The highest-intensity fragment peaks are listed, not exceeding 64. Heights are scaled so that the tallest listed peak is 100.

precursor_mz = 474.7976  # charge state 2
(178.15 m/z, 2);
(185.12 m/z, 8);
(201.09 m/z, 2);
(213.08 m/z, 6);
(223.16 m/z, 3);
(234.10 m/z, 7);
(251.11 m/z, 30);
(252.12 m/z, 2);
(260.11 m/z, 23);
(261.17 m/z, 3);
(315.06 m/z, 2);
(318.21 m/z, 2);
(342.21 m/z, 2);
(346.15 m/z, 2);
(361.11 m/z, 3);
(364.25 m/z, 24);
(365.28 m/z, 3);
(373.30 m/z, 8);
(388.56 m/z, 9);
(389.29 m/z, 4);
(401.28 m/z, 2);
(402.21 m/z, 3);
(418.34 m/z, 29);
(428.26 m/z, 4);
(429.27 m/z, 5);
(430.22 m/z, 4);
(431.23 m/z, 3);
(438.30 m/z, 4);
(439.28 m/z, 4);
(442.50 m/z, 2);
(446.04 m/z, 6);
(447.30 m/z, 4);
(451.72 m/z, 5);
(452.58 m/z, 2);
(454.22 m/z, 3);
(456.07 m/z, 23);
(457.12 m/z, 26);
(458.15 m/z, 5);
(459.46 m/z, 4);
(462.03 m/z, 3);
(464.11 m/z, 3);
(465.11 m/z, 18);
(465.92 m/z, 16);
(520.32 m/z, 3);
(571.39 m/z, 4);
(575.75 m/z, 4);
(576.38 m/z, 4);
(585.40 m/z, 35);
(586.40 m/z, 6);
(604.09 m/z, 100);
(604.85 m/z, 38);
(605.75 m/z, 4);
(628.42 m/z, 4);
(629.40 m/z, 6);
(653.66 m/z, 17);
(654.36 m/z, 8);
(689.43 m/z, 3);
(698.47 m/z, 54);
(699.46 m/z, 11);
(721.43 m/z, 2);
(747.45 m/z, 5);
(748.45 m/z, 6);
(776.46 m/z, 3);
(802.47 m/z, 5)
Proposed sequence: DKKGFIIK (85%)
Chemical formula: C45H77N11O11 | Mass error: +0.3 ppm | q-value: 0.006 | Protein: OTU domain-containing protein 5 (OTUD5, Q96G74) | Position in protein: 209-216 | Species: Homo sapiens | Neutral mass: 947.581 Da | Stretches of unproven order: D1-G4
What each peak is: 260.11 [y2] | 373.30 [y3] | 429.27 [b4] | 520.32 [y4] | 576.38 [b5] | 689.43 [b6] | 802.47 [b7]

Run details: Organism: Homo sapiens. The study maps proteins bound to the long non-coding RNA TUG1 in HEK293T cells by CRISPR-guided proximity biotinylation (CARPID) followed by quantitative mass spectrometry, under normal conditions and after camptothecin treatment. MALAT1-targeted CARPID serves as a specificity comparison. Recorded for this sample: strain: HEK293T; material: cells; treatment: bait: MALAT1-targeting guide RNA; method: CARPID proximity labelling, LC-MS/MS. The protease used was trypsin. Fragments were measured at unit resolution, so match them within 0.5 m/z.